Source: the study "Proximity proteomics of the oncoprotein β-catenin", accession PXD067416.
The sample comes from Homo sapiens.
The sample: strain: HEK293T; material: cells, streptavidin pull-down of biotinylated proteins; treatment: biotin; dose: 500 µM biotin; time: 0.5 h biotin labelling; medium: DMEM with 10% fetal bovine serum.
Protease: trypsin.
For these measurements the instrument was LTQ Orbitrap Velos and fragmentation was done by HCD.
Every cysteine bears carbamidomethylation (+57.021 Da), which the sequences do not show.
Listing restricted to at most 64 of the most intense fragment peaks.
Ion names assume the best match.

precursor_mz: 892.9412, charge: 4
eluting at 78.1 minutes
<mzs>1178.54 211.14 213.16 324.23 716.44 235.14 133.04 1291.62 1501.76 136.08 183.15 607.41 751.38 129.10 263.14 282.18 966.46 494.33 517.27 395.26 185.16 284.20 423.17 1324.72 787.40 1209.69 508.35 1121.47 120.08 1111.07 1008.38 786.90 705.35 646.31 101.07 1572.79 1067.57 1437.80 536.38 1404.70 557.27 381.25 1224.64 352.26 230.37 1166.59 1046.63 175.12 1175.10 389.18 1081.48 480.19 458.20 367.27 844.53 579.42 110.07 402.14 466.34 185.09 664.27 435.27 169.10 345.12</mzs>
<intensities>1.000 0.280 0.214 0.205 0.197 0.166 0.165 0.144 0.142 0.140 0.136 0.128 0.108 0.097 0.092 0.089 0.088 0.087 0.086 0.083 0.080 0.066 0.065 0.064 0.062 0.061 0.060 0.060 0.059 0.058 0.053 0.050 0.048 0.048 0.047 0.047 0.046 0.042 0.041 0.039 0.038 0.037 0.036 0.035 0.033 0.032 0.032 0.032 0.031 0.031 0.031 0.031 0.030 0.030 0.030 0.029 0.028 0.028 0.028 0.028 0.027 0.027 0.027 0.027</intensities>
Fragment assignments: {"716.44": "y6", "235.14": "a2", "133.04": "imm. C(cam)", "136.08": "imm. Y", "263.14": "b2", "282.18": "y7(3+)", "395.26": "int(PAII)", "423.17": "b3", "1324.72": "y11", "787.40": "y29(4+)", "1209.69": "y10", "1121.47": "b10", "120.08": "imm. F", "1111.07": "y20(2+)", "1008.38": "b9", "101.07": "imm. Q", "1067.57": "y19(2+)", "1437.80": "y12", "1404.70": "y25(2+)", "557.27": "int(PSCLV)", "1224.64": "y22(2+)", "1166.59": "y21-17(2+)", "1046.63": "y9", "175.12": "y1", "1175.10": "y21(2+)", "480.19": "b4", "458.20": "int(PSCL)", "844.53": "y7", "110.07": "imm. H", "402.14": "int(CGPS)", "664.27": "b6", "435.27": "y3", "345.12": "int(PSC)"}
Leading candidate: VYCGPSPSCLVQSSSLSNAHIDYTTKPAIIFR (confidence 0.99)
Theoretical neutral mass: 3567.7490 Da
Error: -3.7 ppm
Share of listed intensity explained: 37%
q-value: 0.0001
Neutral mass: 3567.736 Da
Probable second peptide in the scan: VLAPILPDNFSTPTGSR [z=2] - b2 213.16, b3 284.20, b4 381.25, b5 494.33, y5 517.27, b6 607.41, y7 705.35, y9 966.46, y10 1081.48, y11 1178.54, y12 1291.62, y14 1501.76, y15 1572.79